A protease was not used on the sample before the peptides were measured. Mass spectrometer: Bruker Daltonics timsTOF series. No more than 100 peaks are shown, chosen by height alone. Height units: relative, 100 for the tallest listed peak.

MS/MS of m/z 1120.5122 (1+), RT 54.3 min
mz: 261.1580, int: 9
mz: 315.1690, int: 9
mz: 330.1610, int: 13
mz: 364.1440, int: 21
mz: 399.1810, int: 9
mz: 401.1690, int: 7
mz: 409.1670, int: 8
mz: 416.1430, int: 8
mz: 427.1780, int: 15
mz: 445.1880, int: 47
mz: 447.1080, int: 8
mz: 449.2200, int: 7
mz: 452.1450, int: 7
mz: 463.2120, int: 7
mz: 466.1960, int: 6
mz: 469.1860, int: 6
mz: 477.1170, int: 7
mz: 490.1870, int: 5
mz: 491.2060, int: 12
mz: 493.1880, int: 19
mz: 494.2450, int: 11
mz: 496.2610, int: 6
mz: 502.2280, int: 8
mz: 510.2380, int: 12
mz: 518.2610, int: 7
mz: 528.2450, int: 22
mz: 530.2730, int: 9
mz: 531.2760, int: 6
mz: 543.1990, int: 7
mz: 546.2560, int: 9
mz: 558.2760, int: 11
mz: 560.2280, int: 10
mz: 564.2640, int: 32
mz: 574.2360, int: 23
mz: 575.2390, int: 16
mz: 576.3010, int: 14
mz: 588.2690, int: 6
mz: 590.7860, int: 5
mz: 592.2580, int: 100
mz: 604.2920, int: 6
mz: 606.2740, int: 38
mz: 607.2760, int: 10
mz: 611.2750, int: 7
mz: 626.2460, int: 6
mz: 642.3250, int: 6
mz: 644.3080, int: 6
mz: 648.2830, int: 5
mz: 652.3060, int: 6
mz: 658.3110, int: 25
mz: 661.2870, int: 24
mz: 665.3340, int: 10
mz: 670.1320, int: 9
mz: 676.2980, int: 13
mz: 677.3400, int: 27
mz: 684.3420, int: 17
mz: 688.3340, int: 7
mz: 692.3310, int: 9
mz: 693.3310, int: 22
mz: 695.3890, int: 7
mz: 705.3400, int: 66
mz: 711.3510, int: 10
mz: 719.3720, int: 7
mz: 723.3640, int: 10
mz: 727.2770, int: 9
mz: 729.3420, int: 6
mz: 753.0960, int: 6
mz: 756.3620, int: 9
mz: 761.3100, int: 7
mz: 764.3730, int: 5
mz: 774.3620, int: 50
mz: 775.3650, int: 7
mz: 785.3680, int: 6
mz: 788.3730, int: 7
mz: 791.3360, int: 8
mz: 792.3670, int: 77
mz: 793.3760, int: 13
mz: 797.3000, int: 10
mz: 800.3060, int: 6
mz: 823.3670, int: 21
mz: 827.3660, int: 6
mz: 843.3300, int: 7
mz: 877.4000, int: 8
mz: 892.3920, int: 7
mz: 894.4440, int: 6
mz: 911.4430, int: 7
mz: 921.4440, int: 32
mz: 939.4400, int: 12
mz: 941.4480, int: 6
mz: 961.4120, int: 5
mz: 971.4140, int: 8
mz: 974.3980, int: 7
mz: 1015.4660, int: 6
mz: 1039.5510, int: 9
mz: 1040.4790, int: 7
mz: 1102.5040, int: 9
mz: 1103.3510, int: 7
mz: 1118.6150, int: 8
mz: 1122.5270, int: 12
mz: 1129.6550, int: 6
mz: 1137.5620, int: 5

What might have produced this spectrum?
EVTDFLSFY (near certain, 99%)

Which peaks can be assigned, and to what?
330.16 b3, 364.14 int TDF, 427.18 b4-H2O, 445.19 b4, 463.21 int VTDF, 564.26 a5, 574.24 b5-H2O, 575.24 b5-H2O isotope, 592.26 b5, 658.31 y5-H2O, 677.34 a6, 705.34 b6, 764.37 a7, 774.36 b7-H2O, 775.37 b7-H2O isotope, 791.34 y6, 792.37 b7, 793.38 b7 isotope, 892.39 y7, 911.44 a8, 921.44 b8-H2O, 939.44 b8, 1102.50 precursor-H2O

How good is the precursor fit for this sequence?
By calculation the m/z is 1120.5197, which means an error of -6.7 ppm.